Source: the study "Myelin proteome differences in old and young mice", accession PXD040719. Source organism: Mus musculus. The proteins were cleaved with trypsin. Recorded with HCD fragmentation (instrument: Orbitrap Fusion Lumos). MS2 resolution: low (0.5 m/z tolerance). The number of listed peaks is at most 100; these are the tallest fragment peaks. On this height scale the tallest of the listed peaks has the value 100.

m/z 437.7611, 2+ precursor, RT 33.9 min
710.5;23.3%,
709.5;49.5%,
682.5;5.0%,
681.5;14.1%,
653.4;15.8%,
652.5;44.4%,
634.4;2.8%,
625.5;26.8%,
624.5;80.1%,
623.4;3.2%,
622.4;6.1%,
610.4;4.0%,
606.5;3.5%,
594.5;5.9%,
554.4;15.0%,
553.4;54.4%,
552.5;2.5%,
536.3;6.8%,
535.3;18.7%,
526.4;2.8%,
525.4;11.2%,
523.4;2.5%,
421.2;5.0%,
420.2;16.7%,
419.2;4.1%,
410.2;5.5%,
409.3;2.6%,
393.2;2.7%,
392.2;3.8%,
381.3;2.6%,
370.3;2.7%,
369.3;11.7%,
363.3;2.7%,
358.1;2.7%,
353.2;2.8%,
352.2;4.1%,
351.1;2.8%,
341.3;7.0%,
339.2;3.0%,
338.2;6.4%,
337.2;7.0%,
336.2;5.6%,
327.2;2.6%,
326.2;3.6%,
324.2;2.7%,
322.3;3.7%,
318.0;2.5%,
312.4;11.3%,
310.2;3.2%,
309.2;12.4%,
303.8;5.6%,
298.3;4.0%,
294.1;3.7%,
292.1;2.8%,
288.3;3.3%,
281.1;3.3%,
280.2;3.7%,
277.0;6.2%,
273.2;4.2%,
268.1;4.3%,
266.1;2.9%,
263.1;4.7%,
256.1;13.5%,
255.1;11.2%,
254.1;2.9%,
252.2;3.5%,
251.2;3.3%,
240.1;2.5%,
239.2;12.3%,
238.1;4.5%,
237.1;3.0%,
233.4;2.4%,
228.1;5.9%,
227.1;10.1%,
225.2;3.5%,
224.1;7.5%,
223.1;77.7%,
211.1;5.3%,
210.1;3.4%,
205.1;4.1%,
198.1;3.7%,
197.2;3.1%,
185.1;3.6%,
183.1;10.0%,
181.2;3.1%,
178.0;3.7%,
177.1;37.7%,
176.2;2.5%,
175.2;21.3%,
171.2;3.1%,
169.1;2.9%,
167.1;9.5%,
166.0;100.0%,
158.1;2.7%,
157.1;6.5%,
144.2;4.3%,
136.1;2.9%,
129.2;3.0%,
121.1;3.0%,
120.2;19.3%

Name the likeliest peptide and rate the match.
VRLPSVGF (0.99)

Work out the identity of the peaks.
y1 (166.0), y2 (223.1), y4 (409.3), b2 (256.1), b3 (369.3), b5 (553.4), b6 (652.5), b7 (709.5), y2-18 (205.1), b2-17 (239.2), b3-17 (352.2), b5-18 (535.3), b6-18 (634.4), a3 (341.3), a5 (525.4), F immonium (120.2), b3 13C (370.3), b5 13C (554.4), b6 13C (653.4), b7 13C (710.5)

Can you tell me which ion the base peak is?
m/z 166.0 is labelled y1, which refers to the last residue (F), charge 1+.

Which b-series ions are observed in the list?
b2, b3, b5, b6 and b7.

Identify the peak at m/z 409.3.
That's y4 at m/z 409.3, in other words the last 4 residues (SVGF), charge 1+.